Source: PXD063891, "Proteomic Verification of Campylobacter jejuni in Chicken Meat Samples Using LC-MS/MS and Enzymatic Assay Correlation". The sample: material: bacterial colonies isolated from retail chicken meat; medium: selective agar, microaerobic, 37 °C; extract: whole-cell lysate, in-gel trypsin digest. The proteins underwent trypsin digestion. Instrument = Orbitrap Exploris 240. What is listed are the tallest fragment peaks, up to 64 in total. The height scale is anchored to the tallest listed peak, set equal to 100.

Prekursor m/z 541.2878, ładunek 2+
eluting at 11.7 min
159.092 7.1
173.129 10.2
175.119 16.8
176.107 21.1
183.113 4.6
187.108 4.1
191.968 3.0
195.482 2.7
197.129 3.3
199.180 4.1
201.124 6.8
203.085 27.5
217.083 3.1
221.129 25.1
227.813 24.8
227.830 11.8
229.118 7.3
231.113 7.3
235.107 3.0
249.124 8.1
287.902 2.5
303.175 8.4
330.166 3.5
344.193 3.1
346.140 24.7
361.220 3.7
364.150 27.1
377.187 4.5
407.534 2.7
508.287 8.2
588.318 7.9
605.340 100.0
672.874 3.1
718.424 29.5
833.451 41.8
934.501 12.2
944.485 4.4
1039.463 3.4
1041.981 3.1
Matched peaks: y1+ +R (175.12), y3+ +SV (361.22), y4+ +F (508.29), y5+ +P (605.34), y5++ (303.18), y6+ +L (718.42), y7+ +D (833.45), y8+ +T (934.50), b2+ +FT (249.12), b3+ +D (364.15), y3-NH3+ (344.19), y5-NH3+ (588.32), b2-H2O+ (231.11), b3-H2O+ (346.14), a2+ (221.13), int SV (187.11), int DL-CO (201.12), int TD (217.08), int DL (229.12), int FS (235.11), int TDL (330.17)
Match: FTDLPFSVR (confidence 99%)
PTMs: none
Molecular formula: C51H76N12O14
Calculated monoisotopic mass: 1080.5604 Da
Share of listed intensity explained: 71%
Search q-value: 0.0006
Precursor neutral mass: 1080.561 Da
Residues the ladder does not order: S7-V8